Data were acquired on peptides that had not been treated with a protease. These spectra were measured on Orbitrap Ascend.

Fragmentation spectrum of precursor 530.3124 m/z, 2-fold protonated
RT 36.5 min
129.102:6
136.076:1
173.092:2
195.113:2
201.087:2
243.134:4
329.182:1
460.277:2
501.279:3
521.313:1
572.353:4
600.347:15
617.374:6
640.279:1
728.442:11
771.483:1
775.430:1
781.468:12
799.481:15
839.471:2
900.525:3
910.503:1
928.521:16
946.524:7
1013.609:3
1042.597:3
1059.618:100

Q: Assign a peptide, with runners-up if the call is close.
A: RVSSAVKAEL (confidence 0.99)

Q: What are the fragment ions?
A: parent = 1059.618; b9 = 928.521; b8 = 799.481; b6 = 600.347; b8-18 = 781.468; b7 = 728.442; a6 = 572.353; y2-18 = 243.134; a9 = 900.525; b5 = 501.279; y4 = 460.277; a8 = 771.483; int. KAE = 329.182

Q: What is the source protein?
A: Serine/threonine-protein phosphatase 2A 65 kDa regulatory subunit A alpha isoform (PPP2R1A, P30153), residues 157 to 166.

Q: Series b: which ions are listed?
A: b5, b6, b7, b8 and b9.

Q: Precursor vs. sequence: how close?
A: By calculation the m/z is 530.3115, which means an error of +1.7 ppm.

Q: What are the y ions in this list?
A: y4.